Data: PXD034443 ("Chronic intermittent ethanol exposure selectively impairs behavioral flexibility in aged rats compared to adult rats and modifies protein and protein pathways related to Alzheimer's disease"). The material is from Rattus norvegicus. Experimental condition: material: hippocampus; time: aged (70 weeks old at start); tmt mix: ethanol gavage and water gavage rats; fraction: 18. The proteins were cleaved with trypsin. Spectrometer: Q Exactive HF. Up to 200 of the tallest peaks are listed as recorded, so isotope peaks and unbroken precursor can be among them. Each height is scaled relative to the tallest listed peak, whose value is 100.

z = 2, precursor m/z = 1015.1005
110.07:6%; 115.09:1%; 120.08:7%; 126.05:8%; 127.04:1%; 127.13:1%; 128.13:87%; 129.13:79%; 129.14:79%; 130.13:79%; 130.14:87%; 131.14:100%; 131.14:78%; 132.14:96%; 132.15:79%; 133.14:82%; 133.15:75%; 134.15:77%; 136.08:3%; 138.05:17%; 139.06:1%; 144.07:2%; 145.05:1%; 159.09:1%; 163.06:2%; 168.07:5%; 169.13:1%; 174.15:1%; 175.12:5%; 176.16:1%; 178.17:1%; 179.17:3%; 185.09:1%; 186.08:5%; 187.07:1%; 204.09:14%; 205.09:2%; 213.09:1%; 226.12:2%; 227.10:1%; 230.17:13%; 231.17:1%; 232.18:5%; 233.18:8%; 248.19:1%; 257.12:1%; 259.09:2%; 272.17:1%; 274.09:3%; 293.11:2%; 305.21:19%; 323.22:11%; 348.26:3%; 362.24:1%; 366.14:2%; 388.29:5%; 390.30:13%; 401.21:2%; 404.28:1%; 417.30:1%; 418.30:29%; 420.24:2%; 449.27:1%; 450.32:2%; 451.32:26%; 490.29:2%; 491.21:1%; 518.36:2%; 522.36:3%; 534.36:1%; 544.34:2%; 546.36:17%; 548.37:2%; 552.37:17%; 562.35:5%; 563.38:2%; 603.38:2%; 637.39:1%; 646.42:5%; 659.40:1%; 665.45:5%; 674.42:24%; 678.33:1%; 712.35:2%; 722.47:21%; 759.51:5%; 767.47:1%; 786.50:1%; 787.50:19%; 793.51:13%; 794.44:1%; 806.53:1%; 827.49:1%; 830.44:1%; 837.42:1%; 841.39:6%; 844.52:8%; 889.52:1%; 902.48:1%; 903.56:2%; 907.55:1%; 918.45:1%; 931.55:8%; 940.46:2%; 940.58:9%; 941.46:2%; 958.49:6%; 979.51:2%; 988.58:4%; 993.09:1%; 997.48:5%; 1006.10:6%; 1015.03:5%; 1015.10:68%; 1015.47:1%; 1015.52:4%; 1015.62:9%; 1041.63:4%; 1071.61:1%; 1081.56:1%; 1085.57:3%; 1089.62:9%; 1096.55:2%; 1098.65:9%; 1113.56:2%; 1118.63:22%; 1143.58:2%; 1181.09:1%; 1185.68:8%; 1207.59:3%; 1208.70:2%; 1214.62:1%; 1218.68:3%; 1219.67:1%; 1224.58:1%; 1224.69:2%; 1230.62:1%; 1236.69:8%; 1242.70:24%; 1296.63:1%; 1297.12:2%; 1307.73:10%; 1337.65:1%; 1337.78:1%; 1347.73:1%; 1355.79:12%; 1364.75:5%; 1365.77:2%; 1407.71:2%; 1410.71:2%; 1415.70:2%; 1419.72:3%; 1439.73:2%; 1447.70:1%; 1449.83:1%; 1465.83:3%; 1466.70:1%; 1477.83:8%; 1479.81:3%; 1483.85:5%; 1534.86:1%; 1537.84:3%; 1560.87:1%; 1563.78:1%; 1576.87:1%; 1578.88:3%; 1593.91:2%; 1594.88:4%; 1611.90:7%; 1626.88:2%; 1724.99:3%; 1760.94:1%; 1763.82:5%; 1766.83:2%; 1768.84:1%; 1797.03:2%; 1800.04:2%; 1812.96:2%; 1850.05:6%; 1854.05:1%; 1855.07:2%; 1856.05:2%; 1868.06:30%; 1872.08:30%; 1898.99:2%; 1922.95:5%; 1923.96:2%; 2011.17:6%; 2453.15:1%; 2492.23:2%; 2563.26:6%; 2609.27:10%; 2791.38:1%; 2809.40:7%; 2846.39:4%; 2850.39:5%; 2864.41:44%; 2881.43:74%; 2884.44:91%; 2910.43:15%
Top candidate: (tmtpro)-IQQLGSGTFAGLTK(tmtpro)
Conf.: 0.99
Mods: a TMTpro tag on the N-terminus and a TMTpro tag on K14
Precursor mass error: -0.0 ppm
Intensity explained: 68%
Bond coverage: 13 of 13
Residues the ladder does not order: none
Assigned peaks:
131.14  reporter
132.14  reporter
128.13  reporter
130.14  reporter
133.14  reporter
129.14  reporter
132.15  reporter
129.13  reporter
130.13  reporter
131.14  reporter
134.15  reporter
133.15  reporter
1015.10  prec++
418.30  b1
451.32  y1
674.42  b3
1242.70  y10
722.47  y4
787.50  b4
305.21  intact tag
552.37  y2
546.36  b2
793.51  y5
390.30  a1
1355.79  y11
1307.73  b10
940.58  y6
1089.62  b8
1098.65  y8
844.52  b5
1236.69  b9
1477.83  b12
1185.68  y9
931.55  b6
120.08  imm F
1611.90  y13
1006.10  prec-H2O++
1364.75  b11
759.51  a4
1483.85  y12
665.45  y3
646.42  a3
1041.63  y7
1594.88  y13-NH3
988.58  b7
1465.83  y12-H2O
1578.88  b13
1218.68  b9-H2O
1224.69  y10-H2O
1208.70  a9
903.56  a6
518.36  a2
1449.83  a12
127.13  reporter
1071.61  b8-H2O
534.36  y2-H2O
827.49  b5-NH3
1347.73  b11-NH3
1560.87  b13-H2O
1337.78  y11-H2O